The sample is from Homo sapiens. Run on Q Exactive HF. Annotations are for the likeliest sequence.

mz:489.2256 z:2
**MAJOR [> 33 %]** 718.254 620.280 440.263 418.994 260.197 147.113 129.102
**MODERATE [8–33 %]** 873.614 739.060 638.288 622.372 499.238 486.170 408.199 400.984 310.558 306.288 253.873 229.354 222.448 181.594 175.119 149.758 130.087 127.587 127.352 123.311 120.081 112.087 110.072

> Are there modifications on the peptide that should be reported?
Yes, oxidation on M3 and phosphorylation on T5.

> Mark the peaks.
147.113 y1 +K, 260.197 y2 +L, 408.199 b3 +FIM[Oxidation], 718.254 b5 +ET[Phospho], 129.102 y1-H2O, 130.087 y1-NH3, 620.280 b5-H3PO4, 120.081 Imm-F

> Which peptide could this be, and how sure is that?
FIM[Oxidation]ET[Phospho]LK
ID confidence: 0.99